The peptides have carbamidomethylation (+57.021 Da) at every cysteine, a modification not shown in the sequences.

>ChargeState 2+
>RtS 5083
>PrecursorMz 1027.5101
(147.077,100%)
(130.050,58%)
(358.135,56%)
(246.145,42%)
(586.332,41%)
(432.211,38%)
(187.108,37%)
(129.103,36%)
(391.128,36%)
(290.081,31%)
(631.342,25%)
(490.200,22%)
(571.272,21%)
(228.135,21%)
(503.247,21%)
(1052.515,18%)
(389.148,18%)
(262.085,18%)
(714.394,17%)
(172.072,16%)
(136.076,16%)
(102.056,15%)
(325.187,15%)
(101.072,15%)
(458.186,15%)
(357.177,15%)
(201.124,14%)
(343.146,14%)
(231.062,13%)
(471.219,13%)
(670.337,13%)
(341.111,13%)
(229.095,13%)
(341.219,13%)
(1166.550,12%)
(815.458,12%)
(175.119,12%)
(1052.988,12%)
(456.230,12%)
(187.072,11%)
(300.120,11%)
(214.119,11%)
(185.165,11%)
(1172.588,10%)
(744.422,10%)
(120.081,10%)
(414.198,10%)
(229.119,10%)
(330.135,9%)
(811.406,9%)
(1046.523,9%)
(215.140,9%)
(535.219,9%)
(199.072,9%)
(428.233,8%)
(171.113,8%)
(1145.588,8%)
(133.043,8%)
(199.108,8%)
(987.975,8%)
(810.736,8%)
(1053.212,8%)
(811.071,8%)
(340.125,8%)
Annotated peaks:
mz,ion
432.211,y5
503.247,y6 +A
631.342,y7 +K
744.422,y8 +L
815.458,y9 +A
172.072,b2 +NG
229.095,b3 +G
358.135,b4 +E
471.219,b5 +I
414.198,y5-H2O
340.125,b4-H2O
341.111,b4-NH3
357.177,int GGEI
102.056,imm. E
120.081,imm. F
136.076,imm. Y
Assignment: NGGEIYTFDELALKAPTGTG
P(correct): 0.90
PTMs: none
Formula: C91H140N22O32
Calculated monoisotopic mass: 2053.0004 Da
Matched intensity: 25%
Neutral mass: 2053.006 Da

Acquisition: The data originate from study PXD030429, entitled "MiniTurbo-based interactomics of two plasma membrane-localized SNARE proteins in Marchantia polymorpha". This sample is of Marchantia polymorpha origin. The protease here was trypsin. Fragmentation: HCD; instrument: Q Exactive.